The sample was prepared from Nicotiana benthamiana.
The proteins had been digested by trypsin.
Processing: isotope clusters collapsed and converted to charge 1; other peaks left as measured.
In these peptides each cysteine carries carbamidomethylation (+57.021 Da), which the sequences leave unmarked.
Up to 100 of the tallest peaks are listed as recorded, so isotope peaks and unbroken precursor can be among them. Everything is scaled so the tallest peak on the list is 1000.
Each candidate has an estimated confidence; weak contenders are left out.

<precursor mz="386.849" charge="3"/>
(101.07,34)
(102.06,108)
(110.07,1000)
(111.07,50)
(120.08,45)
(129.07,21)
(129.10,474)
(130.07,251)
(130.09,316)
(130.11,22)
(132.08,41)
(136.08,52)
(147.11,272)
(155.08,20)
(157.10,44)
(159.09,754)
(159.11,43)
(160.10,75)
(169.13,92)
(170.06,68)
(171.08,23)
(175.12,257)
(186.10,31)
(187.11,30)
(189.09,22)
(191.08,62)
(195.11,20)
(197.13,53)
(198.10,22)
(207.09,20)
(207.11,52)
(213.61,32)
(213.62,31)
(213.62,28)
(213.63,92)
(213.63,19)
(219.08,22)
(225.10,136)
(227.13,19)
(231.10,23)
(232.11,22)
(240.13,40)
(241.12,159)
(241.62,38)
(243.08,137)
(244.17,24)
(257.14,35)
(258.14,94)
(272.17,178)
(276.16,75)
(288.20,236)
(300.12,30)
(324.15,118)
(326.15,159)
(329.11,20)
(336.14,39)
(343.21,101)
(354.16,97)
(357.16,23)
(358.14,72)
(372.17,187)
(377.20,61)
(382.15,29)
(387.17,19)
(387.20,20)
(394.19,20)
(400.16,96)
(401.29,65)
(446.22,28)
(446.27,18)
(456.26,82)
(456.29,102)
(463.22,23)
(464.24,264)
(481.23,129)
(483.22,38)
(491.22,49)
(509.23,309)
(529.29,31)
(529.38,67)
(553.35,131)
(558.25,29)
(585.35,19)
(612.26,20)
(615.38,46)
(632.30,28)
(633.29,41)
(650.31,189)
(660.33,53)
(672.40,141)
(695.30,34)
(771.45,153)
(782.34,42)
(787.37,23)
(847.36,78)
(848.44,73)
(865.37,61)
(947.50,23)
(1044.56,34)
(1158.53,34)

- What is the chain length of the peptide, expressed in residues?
  Length: 9 residues.

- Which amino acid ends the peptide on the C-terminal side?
  Lysine, K.

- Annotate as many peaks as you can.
  147.11  y(1)+ +K
276.16  y(2)+ +E
377.20  y(3)+ +T
464.24  y(4)+ +S
650.31  y(5)+ +W
787.37  y(6)+ +H
394.19  y(6)++
225.10  b(2)+ +HS
372.17  b(3)+ +F
509.23  b(4)+ +H
695.30  b(5)+ +W
782.34  b(6)+ +S
129.10  y(1)-H2O+
130.09  y(1)-NH3+
258.14  y(2)-H2O+
446.22  y(4)-H2O+
632.30  y(5)-H2O+
633.29  y(5)-NH3+
207.09  b(2)-H2O+
354.16  b(3)-H2O+
491.22  b(4)-H2O+
865.37  b(7)-H2O+
481.23  a(4)+
1158.53  p+
171.08  int(ST-H2O)
189.09  int(ST)
231.10  int(TE)
324.15  int(HW)
558.25  int(SFHW)
102.06  immonium E
110.07  immonium H
120.08  immonium F
159.09  immonium W
111.07  immonium H 13C
130.11  y(1)-H2O+ 13C
160.10  immonium W 13C

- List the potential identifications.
  HSFHWSTEK
Conf.: 99%
Also possible: none in contention

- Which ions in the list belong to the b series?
  b2, b3, b4, b5 and b6.